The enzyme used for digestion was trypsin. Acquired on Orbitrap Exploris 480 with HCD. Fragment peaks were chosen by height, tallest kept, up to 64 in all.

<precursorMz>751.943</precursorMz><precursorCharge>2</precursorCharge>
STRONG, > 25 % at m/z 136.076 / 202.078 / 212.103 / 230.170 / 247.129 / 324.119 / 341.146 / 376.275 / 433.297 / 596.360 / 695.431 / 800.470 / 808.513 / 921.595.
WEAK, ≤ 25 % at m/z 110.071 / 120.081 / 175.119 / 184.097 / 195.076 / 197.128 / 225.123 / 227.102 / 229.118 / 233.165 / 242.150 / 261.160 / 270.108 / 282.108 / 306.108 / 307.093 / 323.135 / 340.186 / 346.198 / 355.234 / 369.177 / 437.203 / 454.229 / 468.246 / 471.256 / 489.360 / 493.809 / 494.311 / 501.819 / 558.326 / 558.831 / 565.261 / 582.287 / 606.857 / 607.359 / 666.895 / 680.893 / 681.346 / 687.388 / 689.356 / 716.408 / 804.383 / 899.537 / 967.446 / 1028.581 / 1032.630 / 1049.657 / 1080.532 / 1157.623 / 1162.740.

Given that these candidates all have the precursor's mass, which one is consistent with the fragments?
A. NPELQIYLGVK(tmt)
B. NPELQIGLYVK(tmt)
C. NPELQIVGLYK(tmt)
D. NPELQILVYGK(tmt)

(D)
Totals of matched b and y ions: 9 for A, 9 for B, 9 for C and 12 for D.

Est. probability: 0.99
Ion assignments:
ion	m/z
y(1)	376.275
y(2)	433.297
y(3)	596.360
y(4)	695.431
y(5)	808.513
y(6)	921.595
y(7)	1049.657
y(8)	1162.740
b(2)	212.103
b(3)	341.146
b(4)	454.229
b(5)	582.287
y(7)-NH3	1032.630
b(2)-NH3	195.076
b(3)-H2O	323.135
b(3)-NH3	324.119
b(4)-NH3	437.203
b(5)-NH3	565.261
int PE	227.102
int LQ	242.150
int PEL	340.186
int LQI	355.234
int PELQ	468.246
immonium Y	136.076
whole tag	230.170